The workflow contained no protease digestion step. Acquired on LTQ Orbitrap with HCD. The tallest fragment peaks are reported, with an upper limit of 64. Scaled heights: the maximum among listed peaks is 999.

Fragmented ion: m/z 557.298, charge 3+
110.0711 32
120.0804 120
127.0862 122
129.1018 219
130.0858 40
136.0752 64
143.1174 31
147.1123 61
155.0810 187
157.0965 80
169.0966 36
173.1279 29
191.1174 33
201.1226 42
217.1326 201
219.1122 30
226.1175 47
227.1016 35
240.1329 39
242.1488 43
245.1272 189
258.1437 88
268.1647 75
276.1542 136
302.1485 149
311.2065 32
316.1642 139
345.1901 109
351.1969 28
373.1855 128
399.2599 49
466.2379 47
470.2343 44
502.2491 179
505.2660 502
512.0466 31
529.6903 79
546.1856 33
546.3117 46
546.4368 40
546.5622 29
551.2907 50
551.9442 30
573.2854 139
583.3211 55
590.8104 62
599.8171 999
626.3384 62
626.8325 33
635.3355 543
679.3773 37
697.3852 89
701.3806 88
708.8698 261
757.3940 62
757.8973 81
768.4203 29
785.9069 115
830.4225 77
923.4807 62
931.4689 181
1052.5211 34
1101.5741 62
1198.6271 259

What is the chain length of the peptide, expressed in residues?
16 residues in total.

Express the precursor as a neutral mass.
Multiplying (m/z − 1.00728) by 3 gives a neutral mass of 1668.872 Da.

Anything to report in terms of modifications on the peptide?
No modification to report.

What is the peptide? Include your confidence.
VGPFAPGITEKAPEEK, almost certain

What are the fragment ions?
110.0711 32 n/a
120.0804 120 Imm-F
127.0862 122 int(GP-CO)
129.1018 219 a2+
130.0858 40 y1-NH3+
136.0752 64 n/a
143.1174 31 n/a
147.1123 61 y1+
155.0810 187 int(GP)
157.0965 80 b2+
169.0966 36 int(AP)
173.1279 29 n/a
191.1174 33 int(FA-CO)
201.1226 42 n/a
217.1326 201 int(PF-CO)
219.1122 30 int(FA)
226.1175 47 int(APG)
227.1016 35 int(PE)
240.1329 39 n/a
242.1488 43 n/a
245.1272 189 int(PF)
258.1437 88 y2-H2O+
268.1647 75 int(PGI)
276.1542 136 y2+
302.1485 149 int(GPF)
311.2065 32 n/a
316.1642 139 int(PFA)
345.1901 109 n/a
351.1969 28 y6++
373.1855 128 int(GPFA)
399.2599 49 n/a
466.2379 47 y8++
470.2343 44 int(PFAPG)
502.2491 179 y4+
505.2660 502 y14+++
512.0466 31 n/a
529.6903 79 n/a
546.1856 33 n/a
546.3117 46 n/a
546.4368 40 n/a
546.5622 29 n/a
551.2907 50 y10++
551.9442 30 n/a
573.2854 139 y5+
583.3211 55 int(PFAPGI)
590.8104 62 y11-H2O++
599.8171 999 y11++
626.3384 62 n/a
626.8325 33 n/a
635.3355 543 y12++
679.3773 37 n/a
697.3852 89 n/a
701.3806 88 y6+
708.8698 261 y13++
757.3940 62 y14++
757.8973 81 y14++ isotope
768.4203 29 n/a
785.9069 115 y15++
830.4225 77 y7+
923.4807 62 n/a
931.4689 181 y8+
1052.5211 34 n/a
1101.5741 62 y10+
1198.6271 259 y11+